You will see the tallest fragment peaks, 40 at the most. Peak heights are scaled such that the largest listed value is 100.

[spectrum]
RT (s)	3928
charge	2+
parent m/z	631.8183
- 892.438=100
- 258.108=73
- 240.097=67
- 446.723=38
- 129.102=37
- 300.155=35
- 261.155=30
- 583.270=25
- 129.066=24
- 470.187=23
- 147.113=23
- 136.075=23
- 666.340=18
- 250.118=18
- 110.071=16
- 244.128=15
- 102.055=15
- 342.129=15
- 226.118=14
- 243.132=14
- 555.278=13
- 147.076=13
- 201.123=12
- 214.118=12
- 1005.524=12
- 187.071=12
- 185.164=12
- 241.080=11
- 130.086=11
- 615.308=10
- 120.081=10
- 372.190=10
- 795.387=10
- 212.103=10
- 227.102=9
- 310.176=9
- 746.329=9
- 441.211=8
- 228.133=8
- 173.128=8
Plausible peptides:
1) EQIPEDQLYK, probability 0.99
Modified residues: none
Elemental formula: C56H87N13O20
Bonds covered: 6 of 9
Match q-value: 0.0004
From protein: Calcium-transporting ATPase (Atp2b3, Q0VF55)
Residues: 563-572
Organism: Mus musculus
Fragment ions:
147.11  y1+
310.18  y2+
666.34  y5+
795.39  y6+
892.44  y7+
446.72  y7++
1005.52  y8+
258.11  b2+
129.10  y1-H2O+
130.09  y1-NH3+
240.10  b2-H2O+
241.08  b2-NH3+
102.06  a1+
227.10  int PE
342.13  int PED
470.19  int PEDQ
583.27  int PEDQL
136.08  Y immonium

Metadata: The sample originates from Mus musculus. Recorded for this sample: genotype: wild type. Digestion protease: trypsin. Setup: Q Exactive Plus, HCD.